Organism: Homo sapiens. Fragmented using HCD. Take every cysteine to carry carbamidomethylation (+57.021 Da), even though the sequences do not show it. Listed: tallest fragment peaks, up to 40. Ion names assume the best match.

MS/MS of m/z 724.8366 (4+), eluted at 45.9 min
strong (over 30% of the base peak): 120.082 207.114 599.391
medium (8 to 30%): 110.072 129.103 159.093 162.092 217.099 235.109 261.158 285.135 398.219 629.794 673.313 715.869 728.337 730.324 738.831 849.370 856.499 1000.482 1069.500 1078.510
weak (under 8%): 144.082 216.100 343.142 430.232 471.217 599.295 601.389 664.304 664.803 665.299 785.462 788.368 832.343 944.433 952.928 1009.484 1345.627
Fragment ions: 261.16 -> y2+ +NK, 398.22 -> y3+ +H, 599.30 -> y5+ +NS, 728.34 -> y6+ +E, 1000.48 -> y9+ +GSK, 629.79 -> y12++ +GSN, 1345.63 -> y13+ +S, 673.31 -> y13++, 738.83 -> y14++ +M, 788.37 -> y15++ +V, 952.93 -> y18++ +NTN, 1009.48 -> y19++ +L, 235.11 -> b2+ +FS, 129.10 -> y1-H2O+, 664.30 -> y13-H2O++, 664.80 -> y13-NH3++, 730.32 -> y14-NH3++, 944.43 -> y18-NH3++, 1069.50 -> y20-NH3++, 217.10 -> b2-H2O+, 207.11 -> a2+, 216.10 -> int. NT, 285.14 -> int. FH, 471.22 -> int. WFH, 110.07 -> imm H, 120.08 -> imm F, 159.09 -> imm W, 665.30 -> y13-NH3++ 13C
Top hit: FSSSWFHLNTNVMSGSNGSKENSHNK 0.90
PTMs: none | Formula: C123H182N38O42S | Calculated monoisotopic mass: 2895.2995 Da | Mass error: +6.2 ppm | Backbone bonds with an ion: 12 of 25 | Taxon: Homo sapiens | Precursor neutral mass: 2895.317 Da
Further peaks fit a co-eluting peptide: WGPNHAADPIITR [z=2] - 599.39 -> y5+, 785.46 -> y7+, 849.37 -> b8+, 856.50 -> y8+